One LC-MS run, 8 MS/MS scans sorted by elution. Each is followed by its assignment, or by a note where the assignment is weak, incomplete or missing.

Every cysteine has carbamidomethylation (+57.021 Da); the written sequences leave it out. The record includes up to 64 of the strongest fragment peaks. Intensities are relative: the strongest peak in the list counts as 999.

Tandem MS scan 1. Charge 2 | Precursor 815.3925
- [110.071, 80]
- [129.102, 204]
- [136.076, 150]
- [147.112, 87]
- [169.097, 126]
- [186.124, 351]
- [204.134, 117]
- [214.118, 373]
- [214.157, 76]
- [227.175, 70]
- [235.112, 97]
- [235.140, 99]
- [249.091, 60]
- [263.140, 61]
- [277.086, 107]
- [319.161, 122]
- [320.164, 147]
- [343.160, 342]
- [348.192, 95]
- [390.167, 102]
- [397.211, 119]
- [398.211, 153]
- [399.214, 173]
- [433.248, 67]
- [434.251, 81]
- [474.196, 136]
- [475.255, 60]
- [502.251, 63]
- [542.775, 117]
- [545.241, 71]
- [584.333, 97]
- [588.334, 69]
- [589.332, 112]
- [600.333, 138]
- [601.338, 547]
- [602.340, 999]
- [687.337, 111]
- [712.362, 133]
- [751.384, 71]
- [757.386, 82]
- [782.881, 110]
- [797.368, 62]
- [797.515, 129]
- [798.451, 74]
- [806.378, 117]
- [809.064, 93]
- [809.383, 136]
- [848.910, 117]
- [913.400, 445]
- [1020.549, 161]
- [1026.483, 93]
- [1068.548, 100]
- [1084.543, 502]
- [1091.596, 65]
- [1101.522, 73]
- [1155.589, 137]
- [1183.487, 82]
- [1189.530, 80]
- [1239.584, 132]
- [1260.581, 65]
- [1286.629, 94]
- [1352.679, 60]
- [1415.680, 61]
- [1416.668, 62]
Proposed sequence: NVEMAPTEVVQM(+15.99)HK selected as M+1
Posterior probability: 0.70
Alternative assignments: something unlisted, 0.30
Fragment assignments:
- [110.071, 80] imm. H
- [129.102, 204] y1-H2O
- [136.076, 150] ?
- [147.112, 87] y1
- [169.097, 126] ?
- [186.124, 351] a2
- [204.134, 117] ?
- [214.118, 373] b2
- [214.157, 76] ?
- [227.175, 70] ?
- [235.112, 97] ?
- [235.140, 99] ?
- [249.091, 60] ?
- [263.140, 61] ?
- [277.086, 107] ?
- [319.161, 122] ?
- [320.164, 147] ?
- [343.160, 342] b3
- [348.192, 95] ?
- [390.167, 102] ?
- [397.211, 119] ?
- [398.211, 153] ?
- [399.214, 173] ?
- [433.248, 67] ?
- [434.251, 81] ?
- [474.196, 136] b4
- [475.255, 60] ?
- [502.251, 63] ?
- [542.775, 117] y9(2+)
- [545.241, 71] b5
- [584.333, 97] ?
- [588.334, 69] ?
- [589.332, 112] ?
- [600.333, 138] ?
- [601.338, 547] ?
- [602.340, 999] ?
- [687.337, 111] ?
- [712.362, 133] ?
- [751.384, 71] ?
- [757.386, 82] ?
- [782.881, 110] ?
- [797.368, 62] ?
- [797.515, 129] ?
- [798.451, 74] ?
- [806.378, 117] precursor-NH3(2+)
- [809.064, 93] ?
- [809.383, 136] ?
- [848.910, 117] ?
- [913.400, 445] ?
- [1020.549, 161] y9-CH4SO
- [1026.483, 93] ?
- [1068.548, 100] ?
- [1084.543, 502] y9
- [1091.596, 65] ?
- [1101.522, 73] ?
- [1155.589, 137] y10
- [1183.487, 82] ?
- [1189.530, 80] ?
- [1239.584, 132] ?
- [1260.581, 65] ?
- [1286.629, 94] y11
- [1352.679, 60] ?
- [1415.680, 61] y12
- [1416.668, 62] ?

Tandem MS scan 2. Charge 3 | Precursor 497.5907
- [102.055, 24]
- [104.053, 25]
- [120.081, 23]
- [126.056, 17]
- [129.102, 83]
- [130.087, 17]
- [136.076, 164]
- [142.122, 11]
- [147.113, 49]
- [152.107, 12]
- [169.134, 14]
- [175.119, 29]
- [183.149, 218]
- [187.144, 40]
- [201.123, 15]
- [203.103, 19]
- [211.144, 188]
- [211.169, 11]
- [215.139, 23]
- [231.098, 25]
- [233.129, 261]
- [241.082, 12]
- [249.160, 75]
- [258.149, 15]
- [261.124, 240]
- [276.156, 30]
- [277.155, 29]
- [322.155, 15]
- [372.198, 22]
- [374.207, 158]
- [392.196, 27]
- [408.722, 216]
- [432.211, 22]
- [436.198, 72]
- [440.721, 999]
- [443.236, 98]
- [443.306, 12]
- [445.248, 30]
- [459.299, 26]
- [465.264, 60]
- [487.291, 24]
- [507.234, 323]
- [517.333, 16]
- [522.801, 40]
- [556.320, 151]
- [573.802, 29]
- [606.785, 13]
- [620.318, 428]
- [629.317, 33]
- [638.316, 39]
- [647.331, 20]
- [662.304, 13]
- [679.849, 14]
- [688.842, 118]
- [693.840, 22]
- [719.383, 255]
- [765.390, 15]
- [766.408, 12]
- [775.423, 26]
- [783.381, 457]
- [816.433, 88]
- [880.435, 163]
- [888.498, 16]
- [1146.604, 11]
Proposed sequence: LTEEELKEIEEK selected as M+1
Posterior probability: 0.90
Alternative assignments: -
Calculated mass: 1488.7559 Da; Order not fixed by the main ion series: E8-I9
Fragment assignments:
- [102.055, 24] imm. E
- [104.053, 25] ?
- [120.081, 23] ?
- [126.056, 17] ?
- [129.102, 83] y1-H2O
- [130.087, 17] y1-NH3
- [136.076, 164] ?
- [142.122, 11] ?
- [147.113, 49] y1
- [152.107, 12] ?
- [169.134, 14] ?
- [175.119, 29] ?
- [183.149, 218] ?
- [187.144, 40] a2
- [201.123, 15] ?
- [203.103, 19] y3(2+)
- [211.144, 188] ?
- [211.169, 11] ?
- [215.139, 23] b2
- [231.098, 25] ?
- [233.129, 261] ?
- [241.082, 12] ?
- [249.160, 75] ?
- [258.149, 15] y2-H2O
- [261.124, 240] ?
- [276.156, 30] y2
- [277.155, 29] ?
- [322.155, 15] ?
- [372.198, 22] ?
- [374.207, 158] ?
- [392.196, 27] ?
- [408.722, 216] ?
- [432.211, 22] ?
- [436.198, 72] ?
- [440.721, 999] ?
- [443.236, 98] ?
- [443.306, 12] ?
- [445.248, 30] ?
- [459.299, 26] ?
- [465.264, 60] ?
- [487.291, 24] ?
- [507.234, 323] ?
- [517.333, 16] ?
- [522.801, 40] ?
- [556.320, 151] ?
- [573.802, 29] y9(2+)
- [606.785, 13] ?
- [620.318, 428] ?
- [629.317, 33] y5-H2O
- [638.316, 39] y10(2+)
- [647.331, 20] y5
- [662.304, 13] ?
- [679.849, 14] y11-H2O(2+)
- [688.842, 118] y11(2+)
- [693.840, 22] ?
- [719.383, 255] ?
- [765.390, 15] ?
- [766.408, 12] ?
- [775.423, 26] y6
- [783.381, 457] ?
- [816.433, 88] ?
- [880.435, 163] ?
- [888.498, 16] y7
- [1146.604, 11] y9

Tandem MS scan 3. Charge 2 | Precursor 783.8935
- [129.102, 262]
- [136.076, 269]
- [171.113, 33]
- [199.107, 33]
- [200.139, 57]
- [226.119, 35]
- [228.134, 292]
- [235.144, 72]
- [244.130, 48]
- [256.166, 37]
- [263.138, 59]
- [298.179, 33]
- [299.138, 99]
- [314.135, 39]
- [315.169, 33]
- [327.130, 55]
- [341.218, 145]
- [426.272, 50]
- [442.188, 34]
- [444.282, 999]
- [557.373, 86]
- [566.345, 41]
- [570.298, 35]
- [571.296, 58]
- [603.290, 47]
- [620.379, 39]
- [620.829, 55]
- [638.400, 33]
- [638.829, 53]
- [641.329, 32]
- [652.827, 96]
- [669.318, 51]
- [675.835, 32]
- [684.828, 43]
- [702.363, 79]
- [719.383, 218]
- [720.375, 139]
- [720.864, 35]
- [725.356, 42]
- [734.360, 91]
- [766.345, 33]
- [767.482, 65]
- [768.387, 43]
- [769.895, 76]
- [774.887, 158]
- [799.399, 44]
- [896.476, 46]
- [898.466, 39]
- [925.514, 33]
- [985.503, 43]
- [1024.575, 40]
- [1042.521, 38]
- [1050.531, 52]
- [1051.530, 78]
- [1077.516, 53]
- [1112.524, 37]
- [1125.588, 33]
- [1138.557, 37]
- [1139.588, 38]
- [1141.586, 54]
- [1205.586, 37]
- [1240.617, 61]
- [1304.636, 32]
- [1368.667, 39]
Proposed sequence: not identified

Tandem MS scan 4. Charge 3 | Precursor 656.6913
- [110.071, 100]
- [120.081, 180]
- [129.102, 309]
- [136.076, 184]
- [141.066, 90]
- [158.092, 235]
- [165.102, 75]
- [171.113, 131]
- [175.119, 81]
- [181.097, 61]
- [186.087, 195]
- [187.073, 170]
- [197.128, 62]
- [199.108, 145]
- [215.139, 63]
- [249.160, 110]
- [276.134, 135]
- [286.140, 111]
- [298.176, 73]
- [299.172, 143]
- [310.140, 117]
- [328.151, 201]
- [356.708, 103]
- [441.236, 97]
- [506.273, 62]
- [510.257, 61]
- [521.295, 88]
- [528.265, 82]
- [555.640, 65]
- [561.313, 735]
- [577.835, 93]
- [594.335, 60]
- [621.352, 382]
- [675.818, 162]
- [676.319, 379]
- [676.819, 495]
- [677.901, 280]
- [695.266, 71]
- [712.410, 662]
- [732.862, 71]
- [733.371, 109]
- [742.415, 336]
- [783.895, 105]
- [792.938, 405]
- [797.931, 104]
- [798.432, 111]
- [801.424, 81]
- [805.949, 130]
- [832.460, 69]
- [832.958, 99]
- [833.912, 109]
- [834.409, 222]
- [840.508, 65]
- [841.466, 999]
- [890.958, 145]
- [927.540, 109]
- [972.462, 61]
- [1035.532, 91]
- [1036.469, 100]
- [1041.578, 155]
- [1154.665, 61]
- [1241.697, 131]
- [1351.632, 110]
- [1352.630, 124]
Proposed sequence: ADVPTEISLNSKPQLAGAR selected as M+1
Posterior probability: 0.99
Alternative assignments: -
Calculated mass: 1966.0484 Da; Order not fixed by the main ion series: A1-D2, P13-A18
Fragment assignments:
- [110.071, 100] ?
- [120.081, 180] ?
- [129.102, 309] ?
- [136.076, 184] ?
- [141.066, 90] ?
- [158.092, 235] y1-NH3
- [165.102, 75] ?
- [171.113, 131] int(PT-CO)
- [175.119, 81] y1
- [181.097, 61] int(PT-H2O)
- [186.087, 195] ?
- [187.073, 170] b2
- [197.128, 62] int(VP)
- [199.108, 145] int(PT)
- [215.139, 63] ?
- [249.160, 110] ?
- [276.134, 135] ?
- [286.140, 111] b3
- [298.176, 73] int(VPT)
- [299.172, 143] ?
- [310.140, 117] int(PTE-H2O)
- [328.151, 201] int(PTE)
- [356.708, 103] y7(2+)
- [441.236, 97] int(PTEI)
- [506.273, 62] ?
- [510.257, 61] ?
- [521.295, 88] y10(2+)
- [528.265, 82] int(PTEIS)
- [555.640, 65] ?
- [561.313, 735] y16(3+)
- [577.835, 93] y11(2+)
- [594.335, 60] y17(3+)
- [621.352, 382] y12(2+)
- [675.818, 162] ?
- [676.319, 379] ?
- [676.819, 495] ?
- [677.901, 280] y13(2+)
- [695.266, 71] ?
- [712.410, 662] y7
- [732.862, 71] ?
- [733.371, 109] ?
- [742.415, 336] y14(2+)
- [783.895, 105] ?
- [792.938, 405] y15(2+)
- [797.931, 104] ?
- [798.432, 111] ?
- [801.424, 81] ?
- [805.949, 130] ?
- [832.460, 69] y16-H2O(2+)
- [832.958, 99] y16-H2O(2+) M+1
- [833.912, 109] ?
- [834.409, 222] ?
- [840.508, 65] y8
- [841.466, 999] y16(2+)
- [890.958, 145] ?
- [927.540, 109] y9
- [972.462, 61] ?
- [1035.532, 91] ?
- [1036.469, 100] ?
- [1041.578, 155] y10
- [1154.665, 61] y11
- [1241.697, 131] y12
- [1351.632, 110] ?
- [1352.630, 124] ?

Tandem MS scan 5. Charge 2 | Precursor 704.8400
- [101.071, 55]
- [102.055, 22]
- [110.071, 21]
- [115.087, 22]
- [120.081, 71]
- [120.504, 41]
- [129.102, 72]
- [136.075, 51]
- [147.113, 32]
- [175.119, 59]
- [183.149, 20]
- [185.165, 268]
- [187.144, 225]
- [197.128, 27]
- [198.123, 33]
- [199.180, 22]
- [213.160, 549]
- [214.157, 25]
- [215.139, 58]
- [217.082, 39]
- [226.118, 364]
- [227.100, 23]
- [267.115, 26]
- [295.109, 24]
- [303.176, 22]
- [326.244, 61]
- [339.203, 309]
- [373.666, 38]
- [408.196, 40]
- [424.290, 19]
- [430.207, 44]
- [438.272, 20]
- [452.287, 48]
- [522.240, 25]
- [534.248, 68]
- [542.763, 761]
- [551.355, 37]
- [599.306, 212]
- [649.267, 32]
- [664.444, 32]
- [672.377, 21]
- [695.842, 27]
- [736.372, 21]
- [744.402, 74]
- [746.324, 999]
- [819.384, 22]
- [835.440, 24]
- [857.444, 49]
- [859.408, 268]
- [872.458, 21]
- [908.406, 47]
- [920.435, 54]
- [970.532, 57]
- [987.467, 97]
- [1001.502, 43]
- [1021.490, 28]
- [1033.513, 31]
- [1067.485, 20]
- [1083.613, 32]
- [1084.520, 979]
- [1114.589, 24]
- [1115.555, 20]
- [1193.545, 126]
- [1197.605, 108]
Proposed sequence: TIGDINDDFIER selected as M+1
Posterior probability: 0.40
Alternative assignments: something unlisted, 0.60
Fragment assignments:
- [101.071, 55] ?
- [102.055, 22] imm. E
- [110.071, 21] ?
- [115.087, 22] ?
- [120.081, 71] imm. F
- [120.504, 41] ?
- [129.102, 72] ?
- [136.075, 51] ?
- [147.113, 32] ?
- [175.119, 59] y1
- [183.149, 20] ?
- [185.165, 268] ?
- [187.144, 225] a2
- [197.128, 27] b2-H2O
- [198.123, 33] ?
- [199.180, 22] ?
- [213.160, 549] ?
- [214.157, 25] ?
- [215.139, 58] b2
- [217.082, 39] ?
- [226.118, 364] ?
- [227.100, 23] ?
- [267.115, 26] ?
- [295.109, 24] ?
- [303.176, 22] ?
- [326.244, 61] ?
- [339.203, 309] ?
- [373.666, 38] ?
- [408.196, 40] ?
- [424.290, 19] ?
- [430.207, 44] ?
- [438.272, 20] ?
- [452.287, 48] ?
- [522.240, 25] ?
- [534.248, 68] ?
- [542.763, 761] ?
- [551.355, 37] ?
- [599.306, 212] ?
- [649.267, 32] ?
- [664.444, 32] ?
- [672.377, 21] ?
- [695.842, 27] ?
- [736.372, 21] ?
- [744.402, 74] ?
- [746.324, 999] ?
- [819.384, 22] ?
- [835.440, 24] ?
- [857.444, 49] ?
- [859.408, 268] ?
- [872.458, 21] ?
- [908.406, 47] y7
- [920.435, 54] ?
- [970.532, 57] ?
- [987.467, 97] ?
- [1001.502, 43] ?
- [1021.490, 28] y8
- [1033.513, 31] ?
- [1067.485, 20] ?
- [1083.613, 32] ?
- [1084.520, 979] ?
- [1114.589, 24] ?
- [1115.555, 20] ?
- [1193.545, 126] y10
- [1197.605, 108] ?

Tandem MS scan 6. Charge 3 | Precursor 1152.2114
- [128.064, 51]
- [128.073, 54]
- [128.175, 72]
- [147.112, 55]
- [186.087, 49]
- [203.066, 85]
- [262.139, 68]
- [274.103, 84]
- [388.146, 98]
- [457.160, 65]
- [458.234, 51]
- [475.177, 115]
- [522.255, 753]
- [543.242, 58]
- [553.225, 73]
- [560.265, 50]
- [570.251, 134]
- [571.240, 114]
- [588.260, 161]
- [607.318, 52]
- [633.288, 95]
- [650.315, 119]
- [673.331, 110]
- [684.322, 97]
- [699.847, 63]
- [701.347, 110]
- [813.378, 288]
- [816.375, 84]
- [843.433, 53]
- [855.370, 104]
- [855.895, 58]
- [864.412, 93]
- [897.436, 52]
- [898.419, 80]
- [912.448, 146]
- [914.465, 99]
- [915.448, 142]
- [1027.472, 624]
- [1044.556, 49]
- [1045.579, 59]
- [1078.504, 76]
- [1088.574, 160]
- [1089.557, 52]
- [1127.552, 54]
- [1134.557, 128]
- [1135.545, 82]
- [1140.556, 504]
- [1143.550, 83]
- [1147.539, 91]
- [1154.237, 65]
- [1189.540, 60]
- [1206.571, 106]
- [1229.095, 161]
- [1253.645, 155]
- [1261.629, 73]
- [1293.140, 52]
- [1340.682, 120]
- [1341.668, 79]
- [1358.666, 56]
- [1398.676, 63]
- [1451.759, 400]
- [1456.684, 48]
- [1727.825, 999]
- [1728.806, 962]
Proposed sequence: FYVHYHDSICLYKSDANSLIDVYQPYDK selected as M+1
Posterior probability: 0.85
Alternative assignments: something unlisted, 0.15
Calculated mass: 3452.6023 Da; Order not fixed by the main ion series: F1-K13, S14-N17, P25-Y26
Fragment assignments:
- [128.064, 51] ?
- [128.073, 54] ?
- [128.175, 72] ?
- [147.112, 55] y1
- [186.087, 49] int(AN)
- [203.066, 85] int(DS)
- [262.139, 68] y2
- [274.103, 84] int(SDA)
- [388.146, 98] int(SDAN)
- [457.160, 65] ?
- [458.234, 51] ?
- [475.177, 115] ?
- [522.255, 753] y4
- [543.242, 58] ?
- [553.225, 73] ?
- [560.265, 50] ?
- [570.251, 134] ?
- [571.240, 114] ?
- [588.260, 161] ?
- [607.318, 52] ?
- [633.288, 95] y5-NH3
- [650.315, 119] y5
- [673.331, 110] ?
- [684.322, 97] ?
- [699.847, 63] ?
- [701.347, 110] ?
- [813.378, 288] y6
- [816.375, 84] ?
- [843.433, 53] ?
- [855.370, 104] ?
- [855.895, 58] y15-NH3(2+)
- [864.412, 93] y15(2+)
- [897.436, 52] ?
- [898.419, 80] b14-H2O(2+)
- [912.448, 146] y7
- [914.465, 99] ?
- [915.448, 142] ?
- [1027.472, 624] y8
- [1044.556, 49] ?
- [1045.579, 59] ?
- [1078.504, 76] ?
- [1088.574, 160] ?
- [1089.557, 52] ?
- [1127.552, 54] ?
- [1134.557, 128] ?
- [1135.545, 82] ?
- [1140.556, 504] y9
- [1143.550, 83] ?
- [1147.539, 91] ?
- [1154.237, 65] ?
- [1189.540, 60] ?
- [1206.571, 106] ?
- [1229.095, 161] ?
- [1253.645, 155] y10
- [1261.629, 73] ?
- [1293.140, 52] ?
- [1340.682, 120] y11
- [1341.668, 79] ?
- [1358.666, 56] ?
- [1398.676, 63] ?
- [1451.759, 400] ?
- [1456.684, 48] ?
- [1727.825, 999] y15
- [1728.806, 962] ?

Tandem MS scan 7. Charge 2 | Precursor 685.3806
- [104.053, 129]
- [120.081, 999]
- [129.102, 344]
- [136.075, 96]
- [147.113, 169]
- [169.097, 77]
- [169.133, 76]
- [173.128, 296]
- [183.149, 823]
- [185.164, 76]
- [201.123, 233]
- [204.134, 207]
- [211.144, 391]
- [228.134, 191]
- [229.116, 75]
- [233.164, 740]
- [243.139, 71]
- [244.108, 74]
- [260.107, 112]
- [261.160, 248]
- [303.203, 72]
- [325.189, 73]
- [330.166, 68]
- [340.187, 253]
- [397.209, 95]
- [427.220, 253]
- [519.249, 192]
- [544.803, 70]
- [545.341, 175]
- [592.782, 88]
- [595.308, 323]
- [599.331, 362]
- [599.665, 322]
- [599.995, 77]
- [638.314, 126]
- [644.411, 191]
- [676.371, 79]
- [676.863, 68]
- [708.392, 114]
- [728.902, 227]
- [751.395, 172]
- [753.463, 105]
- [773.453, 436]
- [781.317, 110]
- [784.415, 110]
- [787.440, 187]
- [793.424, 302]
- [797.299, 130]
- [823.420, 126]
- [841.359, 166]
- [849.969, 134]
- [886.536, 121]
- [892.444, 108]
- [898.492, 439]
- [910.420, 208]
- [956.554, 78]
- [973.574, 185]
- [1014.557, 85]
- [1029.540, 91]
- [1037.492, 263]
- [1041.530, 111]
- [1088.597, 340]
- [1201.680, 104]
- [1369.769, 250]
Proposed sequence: PAIDSIEVNKVGK
Posterior probability: 0.90
Alternative assignments: -
Calculated mass: 1368.7613 Da; Precursor error: -10.7 ppm; Order not fixed by the main ion series: P1-A2, N9-K10
Fragment assignments:
- [104.053, 129] ?
- [120.081, 999] ?
- [129.102, 344] y1-H2O
- [136.075, 96] ?
- [147.113, 169] y1
- [169.097, 77] b2
- [169.133, 76] ?
- [173.128, 296] ?
- [183.149, 823] ?
- [185.164, 76] ?
- [201.123, 233] ?
- [204.134, 207] y2
- [211.144, 391] ?
- [228.134, 191] ?
- [229.116, 75] ?
- [233.164, 740] ?
- [243.139, 71] ?
- [244.108, 74] ?
- [260.107, 112] ?
- [261.160, 248] ?
- [303.203, 72] y3
- [325.189, 73] ?
- [330.166, 68] ?
- [340.187, 253] ?
- [397.209, 95] b4
- [427.220, 253] ?
- [519.249, 192] ?
- [544.803, 70] y10(2+)
- [545.341, 175] y5
- [592.782, 88] ?
- [595.308, 323] ?
- [599.331, 362] ?
- [599.665, 322] ?
- [599.995, 77] ?
- [638.314, 126] ?
- [644.411, 191] y6
- [676.371, 79] ?
- [676.863, 68] ?
- [708.392, 114] ?
- [728.902, 227] ?
- [751.395, 172] ?
- [753.463, 105] ?
- [773.453, 436] y7
- [781.317, 110] ?
- [784.415, 110] ?
- [787.440, 187] ?
- [793.424, 302] ?
- [797.299, 130] ?
- [823.420, 126] ?
- [841.359, 166] ?
- [849.969, 134] ?
- [886.536, 121] y8
- [892.444, 108] ?
- [898.492, 439] ?
- [910.420, 208] ?
- [956.554, 78] ?
- [973.574, 185] y9
- [1014.557, 85] ?
- [1029.540, 91] ?
- [1037.492, 263] ?
- [1041.530, 111] ?
- [1088.597, 340] y10
- [1201.680, 104] y11
- [1369.769, 250] precursor

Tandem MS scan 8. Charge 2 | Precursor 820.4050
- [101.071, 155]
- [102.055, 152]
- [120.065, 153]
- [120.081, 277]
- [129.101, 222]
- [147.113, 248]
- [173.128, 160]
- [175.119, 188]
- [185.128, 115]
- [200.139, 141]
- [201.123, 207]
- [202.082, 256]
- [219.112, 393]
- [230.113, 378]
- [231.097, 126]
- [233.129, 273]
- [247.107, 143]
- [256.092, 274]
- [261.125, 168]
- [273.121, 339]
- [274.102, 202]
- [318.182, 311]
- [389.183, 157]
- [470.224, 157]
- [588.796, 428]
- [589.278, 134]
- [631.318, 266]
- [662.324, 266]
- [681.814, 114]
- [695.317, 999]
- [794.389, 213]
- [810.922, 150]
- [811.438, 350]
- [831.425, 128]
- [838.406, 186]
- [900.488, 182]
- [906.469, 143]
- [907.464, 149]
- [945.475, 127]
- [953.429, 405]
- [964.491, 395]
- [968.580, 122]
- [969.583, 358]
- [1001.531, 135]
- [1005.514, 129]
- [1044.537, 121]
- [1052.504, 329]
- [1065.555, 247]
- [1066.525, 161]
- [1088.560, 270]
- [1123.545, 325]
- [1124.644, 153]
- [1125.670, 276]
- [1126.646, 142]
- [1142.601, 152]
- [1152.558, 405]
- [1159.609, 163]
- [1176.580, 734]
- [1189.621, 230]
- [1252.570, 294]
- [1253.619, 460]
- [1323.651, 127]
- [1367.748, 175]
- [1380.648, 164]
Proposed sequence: N(+0.98)SALTSTGLVPFM(+15.99)ER
Posterior probability: 0.90
Alternative assignments: -
Calculated mass: 1638.7923 Da; Precursor error: +1.9 ppm; Order not fixed by the main ion series: N1-A3, P11-F12, M13-E14
Fragment assignments:
- [101.071, 155] ?
- [102.055, 152] imm. E
- [120.065, 153] ?
- [120.081, 277] imm. F
- [129.101, 222] ?
- [147.113, 248] ?
- [173.128, 160] ?
- [175.119, 188] y1
- [185.128, 115] ?
- [200.139, 141] ?
- [201.123, 207] ?
- [202.082, 256] ?
- [219.112, 393] ?
- [230.113, 378] ?
- [231.097, 126] ?
- [233.129, 273] ?
- [247.107, 143] ?
- [256.092, 274] b3-H2O
- [261.125, 168] ?
- [273.121, 339] ?
- [274.102, 202] b3
- [318.182, 311] ?
- [389.183, 157] ?
- [470.224, 157] b5-H2O
- [588.796, 428] ?
- [589.278, 134] ?
- [631.318, 266] y5-CH4SO
- [662.324, 266] ?
- [681.814, 114] ?
- [695.317, 999] y5
- [794.389, 213] y6
- [810.922, 150] ?
- [811.438, 350] ?
- [831.425, 128] ?
- [838.406, 186] ?
- [900.488, 182] y8-CH4SO
- [906.469, 143] ?
- [907.464, 149] y7
- [945.475, 127] b10
- [953.429, 405] ?
- [964.491, 395] y8
- [968.580, 122] ?
- [969.583, 358] ?
- [1001.531, 135] ?
- [1005.514, 129] ?
- [1044.537, 121] ?
- [1052.504, 329] ?
- [1065.555, 247] y9
- [1066.525, 161] ?
- [1088.560, 270] ?
- [1123.545, 325] ?
- [1124.644, 153] ?
- [1125.670, 276] ?
- [1126.646, 142] ?
- [1142.601, 152] ?
- [1152.558, 405] y10
- [1159.609, 163] ?
- [1176.580, 734] ?
- [1189.621, 230] b12
- [1252.570, 294] ?
- [1253.619, 460] y11
- [1323.651, 127] ?
- [1367.748, 175] ?
- [1380.648, 164] ?

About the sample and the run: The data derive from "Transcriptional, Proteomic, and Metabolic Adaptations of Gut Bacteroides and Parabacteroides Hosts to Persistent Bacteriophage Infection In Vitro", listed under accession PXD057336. Enzyme used for proteolysis: trypsin. MS/MS on Orbitrap Exploris 480, fragmentation by HCD.